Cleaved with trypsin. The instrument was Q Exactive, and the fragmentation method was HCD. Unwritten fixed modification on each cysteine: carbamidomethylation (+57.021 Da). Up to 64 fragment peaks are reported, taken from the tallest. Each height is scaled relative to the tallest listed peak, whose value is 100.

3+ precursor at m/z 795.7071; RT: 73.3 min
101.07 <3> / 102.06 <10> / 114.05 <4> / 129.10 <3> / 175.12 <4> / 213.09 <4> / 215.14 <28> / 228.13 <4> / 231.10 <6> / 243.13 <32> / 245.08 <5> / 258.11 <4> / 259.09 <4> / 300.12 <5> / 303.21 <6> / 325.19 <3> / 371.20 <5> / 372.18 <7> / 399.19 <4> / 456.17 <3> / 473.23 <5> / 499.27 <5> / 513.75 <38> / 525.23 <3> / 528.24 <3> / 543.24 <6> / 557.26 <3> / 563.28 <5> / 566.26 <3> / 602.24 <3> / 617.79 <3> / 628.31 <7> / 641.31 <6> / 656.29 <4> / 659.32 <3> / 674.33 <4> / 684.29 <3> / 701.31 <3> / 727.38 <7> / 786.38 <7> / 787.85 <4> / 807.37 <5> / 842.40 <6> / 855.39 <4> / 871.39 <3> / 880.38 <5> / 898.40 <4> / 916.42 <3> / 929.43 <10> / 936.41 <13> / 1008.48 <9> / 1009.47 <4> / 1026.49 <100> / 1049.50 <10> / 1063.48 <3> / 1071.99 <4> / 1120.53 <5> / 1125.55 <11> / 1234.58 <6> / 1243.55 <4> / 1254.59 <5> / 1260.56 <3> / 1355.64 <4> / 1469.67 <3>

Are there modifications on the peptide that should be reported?
No reportable modification.

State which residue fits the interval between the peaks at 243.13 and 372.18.
That is a gap of 129.05, so it matches glutamate (E) (residue mass 129.04).

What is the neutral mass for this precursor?
2384.099 Da. Working: subtract the proton mass 1.00728 from the m/z, then multiply by 3.

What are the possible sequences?
LEETSVQENTEVPSDVEQSHK
Probability: 0.99
Other candidates: none

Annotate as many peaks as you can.
101.07: Q immonium, 102.06: E immonium, 129.10: y1-H2O, 213.09: ET-H2O internal, 215.14: a2, 228.13: VQ internal, 231.10: ET internal, 243.13: b2, 258.11: QE internal, 259.09: EE internal, 300.12: PSD internal, 371.20: y3, 372.18: b3, 399.19: VPSD internal, 473.23: b4, 499.27: y4, 513.75: y9++, 563.28: y10++, 628.31: y5, 641.31: b6-H2O, 656.29: PSDVEQ internal, 727.38: y6, 842.40: y7, 855.39: y15-NH3++, 916.42: b8, 929.43: y8, 1008.48: y9-H2O, 1009.47: y9-NH3, 1026.49: y9, 1063.48: y19-NH3++, 1071.99: y19++, 1125.55: y10, 1254.59: y11, 1260.56: b11, 1355.64: y12
Probable co-eluting peptide: EDINAIEMEEDKR, 2+, precursor 796.37. Ions: 175.12: y1, 245.08: b2, 303.21: y2, 543.24: b5, 807.37: y6, 936.41: y7, 1049.50: y8, 1120.53: y9, 1234.58: y10